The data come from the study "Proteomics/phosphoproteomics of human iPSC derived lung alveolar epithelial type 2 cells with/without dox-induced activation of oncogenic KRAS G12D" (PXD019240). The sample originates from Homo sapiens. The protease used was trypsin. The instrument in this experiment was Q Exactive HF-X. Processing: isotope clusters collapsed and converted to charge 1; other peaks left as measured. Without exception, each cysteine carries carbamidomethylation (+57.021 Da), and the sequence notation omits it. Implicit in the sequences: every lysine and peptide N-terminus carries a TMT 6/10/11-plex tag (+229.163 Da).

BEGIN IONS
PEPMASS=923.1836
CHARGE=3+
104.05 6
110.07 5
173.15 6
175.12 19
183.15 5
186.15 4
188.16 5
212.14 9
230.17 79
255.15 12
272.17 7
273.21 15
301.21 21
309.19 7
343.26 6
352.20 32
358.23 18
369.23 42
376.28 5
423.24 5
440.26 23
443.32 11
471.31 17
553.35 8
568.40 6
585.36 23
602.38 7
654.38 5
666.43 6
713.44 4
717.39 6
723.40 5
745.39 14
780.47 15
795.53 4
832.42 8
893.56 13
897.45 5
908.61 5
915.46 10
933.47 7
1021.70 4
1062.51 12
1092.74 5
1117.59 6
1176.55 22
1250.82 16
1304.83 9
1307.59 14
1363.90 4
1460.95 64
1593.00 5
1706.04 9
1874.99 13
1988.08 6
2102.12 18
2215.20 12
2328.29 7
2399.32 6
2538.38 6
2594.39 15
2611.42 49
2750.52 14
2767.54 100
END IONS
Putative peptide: AGLNCSTENMPIKINLIAPPR
Estimated confidence: 99%
Modified residues: only the fixed ones
Precursor mass error: -0.0 ppm
Intensity explained: 79%
Bond coverage: 20 of 20
Observed mass: 2766.529 Da
Ions assigned: 104.05 -> M immonium, 175.12 -> y1, 230.17 -> whole tag, 255.15 -> y2-NH3, 272.17 -> y2, 273.21 -> a1, 301.21 -> b1, 352.20 -> y3-NH3, 358.23 -> b2, 369.23 -> y3, 423.24 -> y4-NH3, 440.26 -> y4, 443.32 -> a3, 471.31 -> b3, 553.35 -> y5, 568.40 -> int. PIK, 585.36 -> b4, 666.43 -> y6, 717.39 -> a5, 745.39 -> b5, 780.47 -> y7, 795.53 -> int. PIKIN, 832.42 -> b6, 893.56 -> y8, 908.61 -> int. PIKINL, 915.46 -> b7-H2O, 933.47 -> b7, 1062.51 -> b8, 1176.55 -> b9, 1250.82 -> y9, 1307.59 -> b10, 1363.90 -> y10, 1460.95 -> y11, 1706.04 -> y13, 1874.99 -> b13, 1988.08 -> b14, 2102.12 -> b15, 2215.20 -> b16, 2328.29 -> b17, 2399.32 -> b18, 2767.54 -> precursor